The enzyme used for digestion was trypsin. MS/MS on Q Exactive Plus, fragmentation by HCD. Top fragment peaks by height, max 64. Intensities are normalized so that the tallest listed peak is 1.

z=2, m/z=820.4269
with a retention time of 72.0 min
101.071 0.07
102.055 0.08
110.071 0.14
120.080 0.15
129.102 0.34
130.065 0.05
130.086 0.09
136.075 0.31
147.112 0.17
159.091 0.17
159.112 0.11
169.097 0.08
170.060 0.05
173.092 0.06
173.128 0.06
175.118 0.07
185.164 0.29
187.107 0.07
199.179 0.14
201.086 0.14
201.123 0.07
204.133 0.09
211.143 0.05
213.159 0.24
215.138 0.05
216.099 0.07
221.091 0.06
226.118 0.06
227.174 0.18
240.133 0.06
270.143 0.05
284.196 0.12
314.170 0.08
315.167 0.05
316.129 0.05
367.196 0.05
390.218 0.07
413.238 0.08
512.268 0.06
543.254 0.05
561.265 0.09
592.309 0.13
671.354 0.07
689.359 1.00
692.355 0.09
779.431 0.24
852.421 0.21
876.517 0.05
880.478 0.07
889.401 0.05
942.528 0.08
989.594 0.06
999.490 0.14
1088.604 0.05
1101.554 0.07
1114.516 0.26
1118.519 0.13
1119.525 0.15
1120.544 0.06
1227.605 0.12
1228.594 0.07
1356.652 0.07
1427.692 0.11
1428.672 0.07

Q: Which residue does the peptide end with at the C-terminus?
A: It is lysine (K).

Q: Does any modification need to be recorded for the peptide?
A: Negative.

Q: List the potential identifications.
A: LVAELDFYPPQGYK
Reliability: probable

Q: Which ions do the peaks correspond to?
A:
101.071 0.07 [immonium Q]
102.055 0.08 [immonium E]
110.071 0.14 [?]
120.080 0.15 [immonium F]
129.102 0.34 [y(1)-H2O]
130.065 0.05 [?]
130.086 0.09 [y(1)-NH3]
136.075 0.31 [immonium Y]
147.112 0.17 [y(1)]
159.091 0.17 [?]
159.112 0.11 [?]
169.097 0.08 [?]
170.060 0.05 [?]
173.092 0.06 [internal AE-CO]
173.128 0.06 [?]
175.118 0.07 [?]
185.164 0.29 [a(2)]
187.107 0.07 [?]
199.179 0.14 [?]
201.086 0.14 [internal AE]
201.123 0.07 [?]
204.133 0.09 [?]
211.143 0.05 [?]
213.159 0.24 [b(2)]
215.138 0.05 [?]
216.099 0.07 [?]
221.091 0.06 [internal GY]
226.118 0.06 [internal PQ]
227.174 0.18 [?]
240.133 0.06 [?]
270.143 0.05 [?]
284.196 0.12 [b(3)]
314.170 0.08 [internal AEL]
315.167 0.05 [?]
316.129 0.05 [?]
367.196 0.05 [y(3)]
390.218 0.07 [?]
413.238 0.08 [b(4)]
512.268 0.06 [?]
543.254 0.05 [internal PPQGY]
561.265 0.09 [?]
592.309 0.13 [y(5)]
671.354 0.07 [?]
689.359 1.00 [y(6)]
692.355 0.09 [?]
779.431 0.24 [?]
852.421 0.21 [y(7)]
876.517 0.05 [?]
880.478 0.07 [?]
889.401 0.05 [?]
942.528 0.08 [?]
989.594 0.06 [?]
999.490 0.14 [y(8)]
1088.604 0.05 [?]
1101.554 0.07 [?]
1114.516 0.26 [y(9)]
1118.519 0.13 [?]
1119.525 0.15 [?]
1120.544 0.06 [?]
1227.605 0.12 [y(10)]
1228.594 0.07 [?]
1356.652 0.07 [y(11)]
1427.692 0.11 [y(12)]
1428.672 0.07 [?]

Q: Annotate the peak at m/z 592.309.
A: At m/z 592.309 the ion is y(5), which denotes the last 5 residues (PQGYK), charge 1+.

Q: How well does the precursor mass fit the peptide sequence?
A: That is an error of +6.0 ppm, since the calculated m/z is 820.4220.

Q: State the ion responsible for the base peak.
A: m/z 689.359 corresponds to y(6), i.e. the last 6 residues (PPQGYK), charge 1+.